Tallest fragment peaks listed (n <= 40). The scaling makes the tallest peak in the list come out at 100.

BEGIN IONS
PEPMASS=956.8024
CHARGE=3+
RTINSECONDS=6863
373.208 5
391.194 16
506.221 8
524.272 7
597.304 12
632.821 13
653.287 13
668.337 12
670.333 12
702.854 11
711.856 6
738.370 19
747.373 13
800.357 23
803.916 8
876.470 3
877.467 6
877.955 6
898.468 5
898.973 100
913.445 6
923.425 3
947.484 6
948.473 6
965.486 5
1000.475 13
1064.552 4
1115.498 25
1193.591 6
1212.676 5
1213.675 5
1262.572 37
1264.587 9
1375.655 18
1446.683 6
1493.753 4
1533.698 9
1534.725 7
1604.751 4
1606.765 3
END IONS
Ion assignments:
| m/z | ion |
|---|---|
| 1262.57 | y10 |
| 1115.50 | y9 |
| 800.36 | y6 |
| 738.37 | b15-H2O(2+) |
| 1375.66 | y11 |
| 391.19 | y3 |
| 653.29 | y5 |
| 1000.48 | y8 |
| 632.82 | b12(2+) |
| 747.37 | b15(2+) |
| 668.34 | b13(2+) |
| 670.33 | b6 |
| 597.30 | b11(2+) |
| 702.85 | b14-H2O(2+) |
| 506.22 | y4 |
| 803.92 | b16(2+) |
| 524.27 | b5-NH3 |
| 948.47 | b9-NH3 |
| 1193.59 | b11 |
| 711.86 | b14(2+) |
| 913.45 | y7 |
| 947.48 | b9-H2O |
| 1446.68 | y12 |
| 965.49 | b9 |
| 1604.75 | y14 |
| 1064.55 | b10 |
| 1493.75 | b15 |
Proposed peptide: VMRPGEPPTVEAASALFDSLFFDSER 99%
Elemental formula: C128H194N32O41S; Precursor error: +1.9 ppm; Matched intensity: 65%; Backbone bonds with an ion: 16 of 25; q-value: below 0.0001; Order not shown by the fragments: V1-E6, P7-T9, S24-R26

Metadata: Material from Paracoccus denitrificans SD1 was analysed. The digest was prepared with trypsin. Spectra were acquired by HCD fragmentation; the instrument was Orbitrap Exploris 480.